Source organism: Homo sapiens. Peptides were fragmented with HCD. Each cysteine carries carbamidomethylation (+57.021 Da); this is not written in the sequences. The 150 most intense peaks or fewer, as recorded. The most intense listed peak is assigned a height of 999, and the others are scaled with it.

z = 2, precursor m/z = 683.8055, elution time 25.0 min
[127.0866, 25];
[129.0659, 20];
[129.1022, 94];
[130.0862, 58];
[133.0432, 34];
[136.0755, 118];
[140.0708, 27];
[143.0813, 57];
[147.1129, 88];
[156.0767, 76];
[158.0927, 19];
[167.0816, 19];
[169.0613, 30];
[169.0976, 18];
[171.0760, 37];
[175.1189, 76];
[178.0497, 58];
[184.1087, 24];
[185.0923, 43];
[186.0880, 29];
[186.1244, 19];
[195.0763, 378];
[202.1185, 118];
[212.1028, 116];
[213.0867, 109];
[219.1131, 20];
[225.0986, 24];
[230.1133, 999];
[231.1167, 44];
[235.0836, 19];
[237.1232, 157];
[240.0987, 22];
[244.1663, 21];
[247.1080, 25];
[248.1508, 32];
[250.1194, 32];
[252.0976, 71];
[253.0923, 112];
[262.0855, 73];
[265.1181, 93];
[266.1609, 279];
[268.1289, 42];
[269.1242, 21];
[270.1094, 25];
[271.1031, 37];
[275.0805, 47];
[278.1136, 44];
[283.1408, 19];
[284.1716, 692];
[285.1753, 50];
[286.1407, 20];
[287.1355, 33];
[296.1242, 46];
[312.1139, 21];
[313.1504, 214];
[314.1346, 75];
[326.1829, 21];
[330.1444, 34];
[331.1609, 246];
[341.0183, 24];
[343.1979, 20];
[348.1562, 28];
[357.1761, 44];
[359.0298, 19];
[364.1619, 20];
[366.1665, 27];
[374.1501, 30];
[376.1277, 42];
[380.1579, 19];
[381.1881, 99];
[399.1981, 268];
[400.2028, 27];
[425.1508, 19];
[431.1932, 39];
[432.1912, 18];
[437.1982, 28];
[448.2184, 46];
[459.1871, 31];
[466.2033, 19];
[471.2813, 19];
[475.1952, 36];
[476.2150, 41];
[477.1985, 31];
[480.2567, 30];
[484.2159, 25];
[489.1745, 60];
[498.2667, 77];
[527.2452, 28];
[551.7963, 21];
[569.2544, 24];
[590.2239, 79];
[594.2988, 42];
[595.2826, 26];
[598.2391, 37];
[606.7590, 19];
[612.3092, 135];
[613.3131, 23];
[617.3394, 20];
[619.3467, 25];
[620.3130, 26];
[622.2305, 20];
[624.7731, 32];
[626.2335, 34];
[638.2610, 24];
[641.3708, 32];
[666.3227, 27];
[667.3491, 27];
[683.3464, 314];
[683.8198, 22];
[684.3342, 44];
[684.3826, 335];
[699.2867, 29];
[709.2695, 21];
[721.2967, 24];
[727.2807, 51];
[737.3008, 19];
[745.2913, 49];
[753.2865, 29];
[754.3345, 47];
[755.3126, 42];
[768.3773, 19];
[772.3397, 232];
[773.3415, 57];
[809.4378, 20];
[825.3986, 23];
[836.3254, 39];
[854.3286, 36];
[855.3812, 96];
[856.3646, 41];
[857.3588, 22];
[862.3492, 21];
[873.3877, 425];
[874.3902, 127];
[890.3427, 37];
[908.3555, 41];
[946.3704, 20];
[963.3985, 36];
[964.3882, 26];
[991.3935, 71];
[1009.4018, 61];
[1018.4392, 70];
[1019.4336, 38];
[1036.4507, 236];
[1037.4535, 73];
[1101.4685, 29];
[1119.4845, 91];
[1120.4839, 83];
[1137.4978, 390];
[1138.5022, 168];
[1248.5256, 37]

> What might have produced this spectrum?
TQTYTCNVDHK (near certain)

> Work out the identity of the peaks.
129.1022 = y1-H2O, 130.0862 = y1-NH3, 133.0432 = immonium C(cam), 136.0755 = immonium Y, 147.1129 = y1, 202.1185 = a2, 212.1028 = b2-H2O, 213.0867 = b2-NH3, 225.0986 = DH-CO internal, 230.1133 = b2, 231.1167 = b2 M+1, 237.1232 = TY-CO internal, 247.1080 = TY-H2O internal, 253.0923 = DH internal, 262.0855 = TC internal, 265.1181 = TY internal, 266.1609 = y2-H2O, 275.0805 = CN internal, 284.1716 = y2, 285.1753 = y2 M+1, 313.1504 = b3-H2O, 314.1346 = b3-NH3, 331.1609 = b3, 348.1562 = TYT-H2O internal, 366.1665 = TYT internal, 374.1501 = CNV internal, 376.1277 = TCN internal, 381.1881 = y3-H2O, 399.1981 = y3, 400.2028 = y3 M+1, 425.1508 = YTC internal, 437.1982 = y7++, 466.2033 = NVDH internal, 475.1952 = TCNV internal, 476.2150 = b4-H2O, 477.1985 = b4-NH3, 480.2567 = y4-H2O, 489.1745 = CNVD internal, 498.2667 = y4, 569.2544 = y9++, 594.2988 = y5-H2O, 612.3092 = y5, 613.3131 = y5 M+1, 624.7731 = y10-NH3++, 754.3345 = y6-H2O, 772.3397 = y6, 773.3415 = y6 M+1, 855.3812 = y7-H2O, 856.3646 = y7-NH3, 873.3877 = y7, 874.3902 = y7 M+1, 1018.4392 = y8-H2O, 1019.4336 = y8-H2O M+1, 1036.4507 = y8, 1037.4535 = y8 M+1, 1119.4845 = y9-H2O, 1120.4839 = y9-H2O M+1, 1137.4978 = y9, 1138.5022 = y9 M+1, 1248.5256 = y10-NH3

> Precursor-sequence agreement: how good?
Error -1.4 ppm vs. calculated m/z 683.8064.

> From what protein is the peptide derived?
Immunoglobulin heavy constant gamma 2 (IGHG2, P01859), residues 78 to 88.

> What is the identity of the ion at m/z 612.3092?
mz=612.3092; ion=y5; description=the last 5 residues (NVDHK), charge 1+